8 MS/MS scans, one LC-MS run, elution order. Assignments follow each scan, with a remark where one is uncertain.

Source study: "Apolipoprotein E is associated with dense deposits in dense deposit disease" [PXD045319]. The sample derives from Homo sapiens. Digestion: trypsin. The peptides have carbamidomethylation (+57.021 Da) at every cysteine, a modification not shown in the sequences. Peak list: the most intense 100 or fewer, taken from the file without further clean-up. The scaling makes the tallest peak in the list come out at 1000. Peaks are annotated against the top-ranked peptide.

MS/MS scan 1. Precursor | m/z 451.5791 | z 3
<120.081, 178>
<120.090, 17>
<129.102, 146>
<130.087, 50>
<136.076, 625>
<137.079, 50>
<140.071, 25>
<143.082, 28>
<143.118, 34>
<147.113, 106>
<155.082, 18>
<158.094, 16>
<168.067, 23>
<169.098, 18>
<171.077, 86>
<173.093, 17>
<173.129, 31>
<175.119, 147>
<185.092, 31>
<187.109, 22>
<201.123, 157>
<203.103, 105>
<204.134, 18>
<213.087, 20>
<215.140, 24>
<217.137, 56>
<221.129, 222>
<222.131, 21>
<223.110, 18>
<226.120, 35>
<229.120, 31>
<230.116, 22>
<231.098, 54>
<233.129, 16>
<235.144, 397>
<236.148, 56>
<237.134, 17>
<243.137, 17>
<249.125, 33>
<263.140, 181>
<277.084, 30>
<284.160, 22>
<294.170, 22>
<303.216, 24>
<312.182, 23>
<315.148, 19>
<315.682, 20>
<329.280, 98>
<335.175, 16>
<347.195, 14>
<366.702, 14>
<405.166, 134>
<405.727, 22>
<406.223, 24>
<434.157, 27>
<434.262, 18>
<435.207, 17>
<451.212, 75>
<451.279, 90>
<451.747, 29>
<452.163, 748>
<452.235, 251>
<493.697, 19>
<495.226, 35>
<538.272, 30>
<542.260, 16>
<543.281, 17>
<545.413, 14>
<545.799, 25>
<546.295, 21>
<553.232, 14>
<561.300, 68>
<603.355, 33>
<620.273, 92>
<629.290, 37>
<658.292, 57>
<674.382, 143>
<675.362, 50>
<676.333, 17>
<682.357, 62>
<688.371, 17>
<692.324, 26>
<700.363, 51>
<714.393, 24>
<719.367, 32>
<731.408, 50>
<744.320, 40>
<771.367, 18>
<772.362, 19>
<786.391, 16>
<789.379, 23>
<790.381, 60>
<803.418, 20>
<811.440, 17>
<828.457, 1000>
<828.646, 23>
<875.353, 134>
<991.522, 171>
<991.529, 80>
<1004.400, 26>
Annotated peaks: 147.113 is y1 +K; 347.195 is y3 +GE(+14.02); 603.355 is y5 +QK; 731.408 is y6 +Q; 828.457 is y7 +P; 991.522 is y8 +Y; 545.799 is y9^2 +V; 263.140 is b2 +VY; 129.102 is y1-H2O; 130.087 is y1-NH3; 811.440 is y7-NH3; 405.727 is y7-H2O^2; 406.223 is y7-NH3^2; 235.144 is a2; 226.120 is internal PQ; 682.357 is internal PQQKGE(+14.02); 136.076 is imm(Y); 137.079 is imm(Y) 13C; 236.148 is a2 13C
Candidates:
- VYVYPQQKGE(+14.02)K (confidence 65%)
- VYVYPQQK(+14.02)GEK (confidence 20%)
Source protein: Exostosin-1 (EXT1, Q16394)

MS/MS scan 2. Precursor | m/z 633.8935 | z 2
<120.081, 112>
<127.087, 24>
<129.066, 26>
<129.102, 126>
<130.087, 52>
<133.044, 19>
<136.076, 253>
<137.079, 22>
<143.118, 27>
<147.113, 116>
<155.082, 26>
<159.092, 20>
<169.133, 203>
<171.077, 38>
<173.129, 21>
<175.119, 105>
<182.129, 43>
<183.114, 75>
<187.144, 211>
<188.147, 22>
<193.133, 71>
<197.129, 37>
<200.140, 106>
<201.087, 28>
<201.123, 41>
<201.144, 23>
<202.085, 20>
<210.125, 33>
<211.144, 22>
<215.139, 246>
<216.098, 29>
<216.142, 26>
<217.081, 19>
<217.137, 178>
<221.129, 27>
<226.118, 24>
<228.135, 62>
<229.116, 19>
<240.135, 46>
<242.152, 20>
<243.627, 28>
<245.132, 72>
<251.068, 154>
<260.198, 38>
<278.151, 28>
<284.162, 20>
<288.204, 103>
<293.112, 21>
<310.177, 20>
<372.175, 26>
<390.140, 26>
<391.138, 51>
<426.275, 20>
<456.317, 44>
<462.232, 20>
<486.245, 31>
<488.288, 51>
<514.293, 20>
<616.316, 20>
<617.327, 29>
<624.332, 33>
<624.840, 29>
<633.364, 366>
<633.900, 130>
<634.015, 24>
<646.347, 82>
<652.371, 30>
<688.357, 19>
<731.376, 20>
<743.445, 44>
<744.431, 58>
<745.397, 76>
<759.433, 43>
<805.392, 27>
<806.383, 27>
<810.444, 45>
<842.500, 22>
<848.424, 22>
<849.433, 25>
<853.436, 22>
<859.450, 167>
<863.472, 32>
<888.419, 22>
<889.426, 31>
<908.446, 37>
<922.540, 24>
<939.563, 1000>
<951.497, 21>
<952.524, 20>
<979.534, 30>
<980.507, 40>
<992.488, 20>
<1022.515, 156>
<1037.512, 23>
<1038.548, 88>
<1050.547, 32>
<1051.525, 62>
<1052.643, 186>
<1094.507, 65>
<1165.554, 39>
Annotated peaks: 175.119 is y1 +R; 288.204 is y2 +I; 514.293 is y4 +PE; 743.445 is y6 +SK(+14.02); 842.500 is y7 +V; 939.563 is y8 +P; 1052.643 is y9 +L; 215.139 is b2 +TL; 922.540 is y8-NH3; 197.129 is b2-H2O; 187.144 is a2; 284.162 is internal PVS; 652.371 is internal PVSK(+14.02)PE; 188.147 is a2 13C; 216.142 is b2 13C
Candidates:
- TLLPVSK(+14.02)PEIR (confidence 85%)
Cleavages seen: 7 of 10 | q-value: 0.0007 | Source protein: Complement C5 (C5, P01031)

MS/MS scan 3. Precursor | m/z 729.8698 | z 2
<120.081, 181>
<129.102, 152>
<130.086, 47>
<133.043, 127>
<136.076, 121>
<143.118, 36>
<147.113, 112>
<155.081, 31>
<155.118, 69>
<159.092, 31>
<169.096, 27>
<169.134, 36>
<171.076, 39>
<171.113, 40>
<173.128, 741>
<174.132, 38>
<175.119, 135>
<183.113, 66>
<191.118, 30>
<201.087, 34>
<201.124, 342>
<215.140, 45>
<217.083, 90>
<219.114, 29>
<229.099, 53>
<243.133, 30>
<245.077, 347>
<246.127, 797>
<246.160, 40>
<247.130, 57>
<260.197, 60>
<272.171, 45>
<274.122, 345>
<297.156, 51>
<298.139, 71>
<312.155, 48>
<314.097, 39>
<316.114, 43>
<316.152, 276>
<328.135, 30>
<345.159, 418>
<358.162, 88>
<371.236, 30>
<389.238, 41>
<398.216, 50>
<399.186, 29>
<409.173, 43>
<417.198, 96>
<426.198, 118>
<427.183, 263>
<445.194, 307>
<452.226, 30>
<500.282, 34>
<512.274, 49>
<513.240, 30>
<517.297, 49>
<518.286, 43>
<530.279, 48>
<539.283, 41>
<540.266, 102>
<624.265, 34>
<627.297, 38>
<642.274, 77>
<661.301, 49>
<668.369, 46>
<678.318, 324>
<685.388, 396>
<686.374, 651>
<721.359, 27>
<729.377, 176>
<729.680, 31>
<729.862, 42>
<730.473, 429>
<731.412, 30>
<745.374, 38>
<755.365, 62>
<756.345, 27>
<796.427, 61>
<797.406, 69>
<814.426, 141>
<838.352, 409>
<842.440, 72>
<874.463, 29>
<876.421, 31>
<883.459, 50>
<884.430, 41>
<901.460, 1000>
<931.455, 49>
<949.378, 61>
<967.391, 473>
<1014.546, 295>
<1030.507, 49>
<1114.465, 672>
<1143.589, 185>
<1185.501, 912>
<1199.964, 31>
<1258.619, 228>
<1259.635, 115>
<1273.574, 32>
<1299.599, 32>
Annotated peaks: 147.113 is y1 +K; 260.197 is y2 +L; 389.238 is y3 +E; 518.286 is y4 +Q(+0.98); 686.374 is y6 +PA; 814.426 is y7 +Q; 901.460 is y8 +S; 1014.546 is y9 +I; 1143.589 is y10 +E; 1258.619 is y11 +D; 201.124 is b2 +SL; 316.152 is b3 +D; 445.194 is b4 +E; 129.102 is y1-H2O; 130.086 is y1-NH3; 668.369 is y6-H2O; 796.427 is y7-H2O; 797.406 is y7-NH3; 883.459 is y8-H2O; 884.430 is y8-NH3; 183.113 is b2-H2O; 298.139 is b3-H2O; 427.183 is b4-H2O; 540.266 is b5-H2O; 627.297 is b6-H2O; 755.365 is b7-H2O; 756.345 is b7-NH3; 173.128 is a2; 417.198 is a4; 721.359 is p-NH3^2; 297.156 is internal QPA; 358.162 is internal LDE; 426.198 is internal QPAQ(+0.98); 174.132 is a2 13C
Candidates:
- SLDEISQPAQ(+0.98)ELK (confidence 85%)
- SLDEISQ(+0.98)PAQELK (confidence 10%)
Cleavages seen: 10 of 12 | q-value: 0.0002 | Source protein: Collagen alpha-3(VI) chain (COL6A3, P12111)

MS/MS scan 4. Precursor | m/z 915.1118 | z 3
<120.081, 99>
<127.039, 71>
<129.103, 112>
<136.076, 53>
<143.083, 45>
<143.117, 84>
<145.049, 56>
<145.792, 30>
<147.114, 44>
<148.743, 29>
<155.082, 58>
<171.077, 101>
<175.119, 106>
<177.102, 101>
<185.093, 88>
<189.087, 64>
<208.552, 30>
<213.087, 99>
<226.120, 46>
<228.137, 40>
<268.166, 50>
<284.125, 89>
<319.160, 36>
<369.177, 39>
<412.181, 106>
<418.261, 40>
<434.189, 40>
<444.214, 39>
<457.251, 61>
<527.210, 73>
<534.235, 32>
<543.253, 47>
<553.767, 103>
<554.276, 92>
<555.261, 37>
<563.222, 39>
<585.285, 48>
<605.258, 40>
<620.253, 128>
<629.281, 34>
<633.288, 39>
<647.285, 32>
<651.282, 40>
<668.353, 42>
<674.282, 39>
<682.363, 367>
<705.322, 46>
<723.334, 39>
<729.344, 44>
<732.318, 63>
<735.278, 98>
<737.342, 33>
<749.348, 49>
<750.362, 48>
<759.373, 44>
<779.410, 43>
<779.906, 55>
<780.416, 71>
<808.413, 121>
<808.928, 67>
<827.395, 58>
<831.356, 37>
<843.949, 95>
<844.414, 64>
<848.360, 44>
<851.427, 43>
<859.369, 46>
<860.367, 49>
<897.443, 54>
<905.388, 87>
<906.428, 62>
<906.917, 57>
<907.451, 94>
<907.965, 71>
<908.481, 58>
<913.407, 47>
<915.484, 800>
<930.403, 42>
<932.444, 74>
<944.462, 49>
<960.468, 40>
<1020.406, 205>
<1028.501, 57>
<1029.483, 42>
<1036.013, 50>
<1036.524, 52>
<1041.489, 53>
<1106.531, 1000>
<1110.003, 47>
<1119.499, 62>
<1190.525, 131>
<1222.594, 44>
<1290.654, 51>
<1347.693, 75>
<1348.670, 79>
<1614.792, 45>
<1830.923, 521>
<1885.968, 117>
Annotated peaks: 175.119 is y1 +R; 457.251 is y4 +PAN; 682.363 is y6 +PQ; 1106.531 is y10; 553.767 is y10^2; 1290.654 is y12 +AI; 1347.693 is y13 +G; 779.410 is y15^2 +PL; 844.414 is y26^3; 213.087 is b2 +DP; 284.125 is b3 +A; 412.181 is b4 +Q; 527.210 is b5 +D; 674.282 is b6 +F; 859.369 is b8 +GQ; 930.403 is b9 +A; 185.093 is a2; 226.120 is internal AGP; 268.166 is internal GPL; 120.081 is imm(F); 779.906 is y15^2 13C; 860.367 is b8 13C
Candidates:
- DPAQDFGQAGAAGPLGAIP(+15.99)SSHPQPANR (confidence 65%)

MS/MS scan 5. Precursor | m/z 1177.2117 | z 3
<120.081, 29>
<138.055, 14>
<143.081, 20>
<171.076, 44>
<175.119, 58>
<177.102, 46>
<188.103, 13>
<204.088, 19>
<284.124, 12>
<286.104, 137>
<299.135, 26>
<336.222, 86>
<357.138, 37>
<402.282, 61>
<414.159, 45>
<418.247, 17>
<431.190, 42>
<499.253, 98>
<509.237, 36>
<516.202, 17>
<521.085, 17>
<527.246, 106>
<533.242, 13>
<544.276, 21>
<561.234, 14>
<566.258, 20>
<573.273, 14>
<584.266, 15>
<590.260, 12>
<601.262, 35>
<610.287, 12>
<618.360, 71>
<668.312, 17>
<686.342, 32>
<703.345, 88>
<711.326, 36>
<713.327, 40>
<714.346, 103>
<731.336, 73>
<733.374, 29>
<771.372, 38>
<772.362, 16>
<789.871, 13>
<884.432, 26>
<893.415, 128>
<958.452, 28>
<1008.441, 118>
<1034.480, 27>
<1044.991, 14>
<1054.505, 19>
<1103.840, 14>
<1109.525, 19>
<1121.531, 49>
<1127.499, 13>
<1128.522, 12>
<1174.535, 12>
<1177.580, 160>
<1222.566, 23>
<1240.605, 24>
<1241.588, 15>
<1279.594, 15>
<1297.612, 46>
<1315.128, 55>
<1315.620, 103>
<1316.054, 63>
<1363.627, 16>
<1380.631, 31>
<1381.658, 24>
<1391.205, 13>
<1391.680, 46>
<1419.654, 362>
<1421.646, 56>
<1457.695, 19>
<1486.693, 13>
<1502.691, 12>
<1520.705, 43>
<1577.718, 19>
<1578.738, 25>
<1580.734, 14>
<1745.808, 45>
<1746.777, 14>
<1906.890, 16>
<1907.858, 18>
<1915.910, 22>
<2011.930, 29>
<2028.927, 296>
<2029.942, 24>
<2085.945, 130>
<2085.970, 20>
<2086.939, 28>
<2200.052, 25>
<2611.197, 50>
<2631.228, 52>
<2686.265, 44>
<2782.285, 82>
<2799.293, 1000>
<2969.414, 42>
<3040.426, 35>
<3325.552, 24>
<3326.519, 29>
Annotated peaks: -
Candidates: no confident match

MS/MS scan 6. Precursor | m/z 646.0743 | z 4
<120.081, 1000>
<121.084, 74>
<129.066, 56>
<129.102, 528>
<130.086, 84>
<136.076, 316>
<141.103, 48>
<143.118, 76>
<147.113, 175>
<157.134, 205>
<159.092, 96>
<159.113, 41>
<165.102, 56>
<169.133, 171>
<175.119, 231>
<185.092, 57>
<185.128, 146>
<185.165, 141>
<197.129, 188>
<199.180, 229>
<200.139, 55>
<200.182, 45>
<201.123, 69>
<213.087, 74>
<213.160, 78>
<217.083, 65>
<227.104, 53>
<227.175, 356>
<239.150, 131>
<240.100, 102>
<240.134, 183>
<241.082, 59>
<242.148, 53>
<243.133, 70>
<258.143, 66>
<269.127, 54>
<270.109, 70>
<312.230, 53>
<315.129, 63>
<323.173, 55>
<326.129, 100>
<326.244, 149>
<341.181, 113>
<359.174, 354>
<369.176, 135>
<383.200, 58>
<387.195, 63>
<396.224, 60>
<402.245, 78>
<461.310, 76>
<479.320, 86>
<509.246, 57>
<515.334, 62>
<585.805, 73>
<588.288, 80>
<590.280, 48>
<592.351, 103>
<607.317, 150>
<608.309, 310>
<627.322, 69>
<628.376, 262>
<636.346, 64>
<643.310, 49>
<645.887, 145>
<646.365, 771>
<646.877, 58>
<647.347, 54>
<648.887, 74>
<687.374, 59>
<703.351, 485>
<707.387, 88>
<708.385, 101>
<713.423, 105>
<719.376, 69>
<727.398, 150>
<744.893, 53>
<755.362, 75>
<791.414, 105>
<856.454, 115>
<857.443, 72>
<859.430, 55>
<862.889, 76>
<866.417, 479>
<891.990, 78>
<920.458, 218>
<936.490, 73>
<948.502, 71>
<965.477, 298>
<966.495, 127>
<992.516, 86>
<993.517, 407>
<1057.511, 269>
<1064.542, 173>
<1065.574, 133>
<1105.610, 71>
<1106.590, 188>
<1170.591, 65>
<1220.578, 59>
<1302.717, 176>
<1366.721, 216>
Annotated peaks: 175.119 is y1 +R; 402.245 is y4 +GGL; 515.334 is y5 +I; 791.414 is y7 +EM(+15.99); 920.458 is y8 +Q(+0.98); 1057.511 is y9 +H; 1170.591 is y10 +I; 585.805 is y10^2; 1366.721 is y12 +PV; 719.376 is y13^2 +A; 323.173 is y6-NH3^2; 387.195 is y7-H2O^2; 856.454 is y8-CH4SO; 993.517 is y9-CH4SO; 1302.717 is y12-CH4SO; 239.150 is b2-H2O; 240.134 is b2-NH3; 120.081 is b2-H2O^2; 509.246 is b5-NH3; 607.317 is b6-H2O; 608.309 is b6-NH3; 755.362 is b7-NH3; 270.109 is internal PDG; 341.181 is internal KPD; 369.176 is internal PDGV
Candidates:
- QKPDGVFQEDAPVIHQ(+0.98)EM(+15.99)IGGLR (confidence 90%)
Cleavages seen: 9 of 22 | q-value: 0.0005 | Source protein: Complement C3 (C3, P01024)

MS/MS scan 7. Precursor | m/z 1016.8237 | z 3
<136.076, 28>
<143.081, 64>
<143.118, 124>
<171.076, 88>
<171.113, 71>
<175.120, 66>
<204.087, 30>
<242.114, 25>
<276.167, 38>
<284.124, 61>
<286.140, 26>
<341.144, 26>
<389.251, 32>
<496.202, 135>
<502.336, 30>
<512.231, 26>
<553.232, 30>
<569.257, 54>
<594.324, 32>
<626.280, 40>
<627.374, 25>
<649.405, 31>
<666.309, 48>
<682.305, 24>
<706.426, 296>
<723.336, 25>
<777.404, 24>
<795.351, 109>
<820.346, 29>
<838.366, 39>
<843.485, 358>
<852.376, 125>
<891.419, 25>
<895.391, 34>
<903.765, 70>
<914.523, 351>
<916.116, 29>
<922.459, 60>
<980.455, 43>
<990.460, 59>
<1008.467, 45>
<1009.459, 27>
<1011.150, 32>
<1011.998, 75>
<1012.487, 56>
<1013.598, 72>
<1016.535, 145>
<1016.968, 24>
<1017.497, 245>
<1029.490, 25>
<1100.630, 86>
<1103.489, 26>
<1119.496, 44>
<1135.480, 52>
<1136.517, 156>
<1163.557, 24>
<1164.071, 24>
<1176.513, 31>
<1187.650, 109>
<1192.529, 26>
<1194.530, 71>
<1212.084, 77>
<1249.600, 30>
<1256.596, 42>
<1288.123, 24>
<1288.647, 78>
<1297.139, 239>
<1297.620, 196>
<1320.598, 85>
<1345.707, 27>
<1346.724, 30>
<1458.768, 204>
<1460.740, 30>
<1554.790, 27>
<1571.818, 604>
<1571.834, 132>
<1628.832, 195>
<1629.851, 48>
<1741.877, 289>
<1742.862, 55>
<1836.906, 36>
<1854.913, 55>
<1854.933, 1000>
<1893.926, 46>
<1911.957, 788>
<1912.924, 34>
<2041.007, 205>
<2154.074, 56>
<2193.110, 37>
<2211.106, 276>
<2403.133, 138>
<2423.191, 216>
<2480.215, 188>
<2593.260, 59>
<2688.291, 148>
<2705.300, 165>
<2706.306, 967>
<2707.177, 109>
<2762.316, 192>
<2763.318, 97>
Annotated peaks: -
Candidates: unknown

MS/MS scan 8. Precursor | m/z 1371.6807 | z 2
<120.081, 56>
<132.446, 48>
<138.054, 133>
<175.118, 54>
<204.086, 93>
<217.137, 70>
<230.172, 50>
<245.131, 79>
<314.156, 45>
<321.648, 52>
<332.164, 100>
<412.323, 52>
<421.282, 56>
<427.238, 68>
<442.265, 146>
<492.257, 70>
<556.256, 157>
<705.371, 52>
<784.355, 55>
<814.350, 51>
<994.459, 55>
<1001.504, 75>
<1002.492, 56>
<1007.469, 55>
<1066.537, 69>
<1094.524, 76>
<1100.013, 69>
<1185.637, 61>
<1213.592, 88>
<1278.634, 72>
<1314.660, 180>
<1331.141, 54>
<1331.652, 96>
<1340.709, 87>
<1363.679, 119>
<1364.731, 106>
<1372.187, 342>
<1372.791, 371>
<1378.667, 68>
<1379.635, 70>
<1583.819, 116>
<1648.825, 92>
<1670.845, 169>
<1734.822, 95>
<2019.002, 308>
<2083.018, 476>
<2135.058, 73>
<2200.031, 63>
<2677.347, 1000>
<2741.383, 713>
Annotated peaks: 175.118 is y1 +R; 556.256 is y4 +FM(+15.99)S; 784.355 is y6 +ID; 1378.667 is y11; 1734.822 is y15; 2083.018 is y18 +PNH; 245.131 is b2 +IM; 332.164 is b3 +S; 1094.524 is b10; 1363.679 is b13 +GLV; 492.257 is y4-CH4SO; 1213.592 is y10-CH4SO; 1583.819 is y14-CH4SO; 1670.845 is y15-CH4SO; 2019.002 is y18-CH4SO; 314.156 is b3-H2O; 427.238 is b4-H2O; 217.137 is a2; 1066.537 is a10; 120.081 is imm(F)
Candidates:
- IMSLVDPNHSGLVTFQAFIDFM(+15.99)SR via the M+1 peak (confidence 90%)
Cleavages seen: 9 of 23 | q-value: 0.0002 | Source protein: Alpha-actinin-4 (ACTN4, O43707)